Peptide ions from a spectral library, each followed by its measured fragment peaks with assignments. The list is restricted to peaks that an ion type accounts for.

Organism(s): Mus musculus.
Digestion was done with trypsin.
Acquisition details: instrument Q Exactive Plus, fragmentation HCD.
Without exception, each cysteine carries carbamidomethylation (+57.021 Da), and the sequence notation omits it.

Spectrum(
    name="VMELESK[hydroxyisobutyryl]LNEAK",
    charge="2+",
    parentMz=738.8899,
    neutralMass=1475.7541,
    peaks=[(102.055, 9, "immonium E"), (104.053, 10, "immonium M"), (129.103, 26, "y1-H2O"), (130.086, 10, "y1-NH3"), (147.113, 13, "y1"), (201.124, 9, "y2-NH3"), (203.122, 100, "a2"), (215.139, 16, "int(EL-CO)"), (218.150, 18, "y2"), (231.117, 49, "b2"), (233.095, 9, "int(ME-CO)"), (243.134, 18, "int(EL)"), (261.091, 25, "int(ME)"), (302.170, 7, "int(SK[hydroxyisobutyryl])"), (329.181, 11, "y3-H2O"), (347.193, 7, "y3"), (360.160, 31, "b3"), (413.202, 9, "int(ESK[hydroxyisobutyryl]-H2O)"), (415.256, 8, "int(SK[hydroxyisobutyryl]L)"), (431.213, 7, "int(ESK[hydroxyisobutyryl])"), (444.213, 6, "y4-NH3"), (461.235, 34, "y4"), (574.321, 25, "y5"), (788.454, 13, "y6"), (875.487, 40, "y7"), (986.507, 8, "y8-H2O"), (1004.530, 45, "y8"), (1117.610, 21, "y9"), (1246.647, 29, "y10")]
)
Certainty: 90%

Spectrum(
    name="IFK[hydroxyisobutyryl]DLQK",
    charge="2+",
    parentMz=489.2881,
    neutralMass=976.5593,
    peaks=[(120.081, 100, "immonium F"), (129.103, 36, "y1-H2O"), (130.087, 19, "y1-NH3"), (147.113, 31, "y1"), (201.124, 8, "int(DL-CO)"), (229.119, 6, "int(DL)"), (233.166, 68, "a2"), (242.150, 11, "int(LQ)"), (257.162, 18, "y2-H2O"), (258.145, 31, "y2-NH3"), (261.161, 8, "b2"), (275.172, 25, "y2"), (330.166, 33, "int(K[hydroxyisobutyryl]D)"), (334.215, 7, "int(FK[hydroxyisobutyryl]-CO)"), (362.208, 26, "int(FK[hydroxyisobutyryl])"), (388.257, 31, "y3"), (432.747, 10, "y6++"), (443.252, 33, "int(K[hydroxyisobutyryl]DL)"), (475.292, 12, "b3"), (477.236, 65, "int(FK[hydroxyisobutyryl]D)"), (486.257, 9, "y4-NH3"), (503.284, 48, "y4"), (571.312, 8, "int(K[hydroxyisobutyryl]DLQ)"), (590.322, 20, "b4"), (699.406, 8, "y5-H2O"), (700.396, 9, "y5-NH3"), (717.418, 89, "y5"), (846.476, 9, "y6-H2O"), (847.465, 8, "y6-NH3"), (864.486, 90, "y6")]
)
Certainty: 90%

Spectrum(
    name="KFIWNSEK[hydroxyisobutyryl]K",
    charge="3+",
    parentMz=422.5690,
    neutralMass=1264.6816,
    peaks=[(120.081, 89, "immonium F"), (129.103, 81, "y1-H2O"), (130.087, 15, "y1-NH3"), (147.113, 26, "y1"), (159.092, 100, "immonium W"), (258.161, 13, "b2-H2O"), (259.144, 11, "b2-NH3"), (276.172, 11, "b2"), (289.163, 6, "y4++"), (343.235, 19, "y2-H2O"), (361.247, 54, "y2"), (371.246, 22, "b3-H2O"), (389.256, 22, "b3"), (431.216, 9, "int(SEK[hydroxyisobutyryl])"), (472.276, 19, "y3-H2O"), (490.289, 7, "y3"), (559.312, 7, "y4-H2O"), (575.337, 6, "b4"), (577.320, 22, "y4"), (674.342, 10, "y5-NH3"), (691.364, 9, "y5")]
)
Certainty: 90%

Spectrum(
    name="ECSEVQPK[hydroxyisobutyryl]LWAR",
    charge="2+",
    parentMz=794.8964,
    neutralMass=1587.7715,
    peaks=[(101.071, 13, "immonium Q"), (102.055, 7, "a1"), (175.119, 17, "y1"), (199.072, 16, "int(SE-H2O)"), (217.081, 16, "int(SE)"), (228.134, 4, "int(VQ)"), (246.156, 6, "y2"), (272.070, 16, "b2-H2O"), (290.082, 12, "b2"), (298.141, 4, "int(SEV-H2O)"), (312.193, 8, "int(PK[hydroxyisobutyryl])"), (316.150, 5, "int(SEV)"), (359.102, 19, "b3-H2O"), (377.113, 9, "b3"), (425.274, 8, "int(PK[hydroxyisobutyryl]L)"), (428.756, 5, "y6++"), (432.238, 11, "y3"), (488.146, 9, "b4-H2O"), (506.157, 5, "b4"), (545.323, 7, "y4"), (759.453, 4, "y5"), (839.479, 7, "y6-NH3"), (856.506, 100, "y6"), (967.540, 14, "y7-NH3"), (984.565, 47, "y7"), (1083.635, 26, "y8"), (1212.680, 10, "y9"), (1299.711, 25, "y10")]
)
Certainty: 90%

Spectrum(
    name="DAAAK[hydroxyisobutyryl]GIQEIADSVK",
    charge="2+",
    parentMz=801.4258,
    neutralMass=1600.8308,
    peaks=[(129.103, 47, "y1-H2O"), (130.086, 8, "y1-NH3"), (143.081, 7, "int(AA)"), (147.113, 13, "y1"), (159.076, 30, "a2"), (187.072, 50, "b2"), (215.139, 7, "int(EI-CO)"), (243.136, 7, "int(EI)"), (258.109, 69, "b3"), (272.161, 6, "int(K[hydroxyisobutyryl]G)"), (286.177, 13, "int(AK[hydroxyisobutyryl])"), (299.173, 8, "int(GIQ)"), (300.157, 8, "int(IAD)"), (301.150, 10, "a4"), (329.147, 19, "b4"), (333.215, 22, "y3"), (343.200, 12, "int(AK[hydroxyisobutyryl]G)"), (357.214, 15, "int(AAK[hydroxyisobutyryl])"), (371.194, 13, "int(IQE)"), (385.247, 11, "int(K[hydroxyisobutyryl]GI)"), (428.217, 17, "int(GIQE)"), (448.240, 20, "y4"), (519.279, 31, "y5"), (543.283, 7, "b5"), (600.303, 7, "b6"), (632.366, 26, "y6"), (761.402, 25, "y7"), (872.441, 22, "y8-NH3"), (889.461, 34, "y8"), (1002.552, 17, "y9"), (1041.550, 8, "y10-H2O"), (1059.571, 100, "y10"), (1273.710, 27, "y11"), (1344.741, 14, "y12")]
)
Certainty: 90%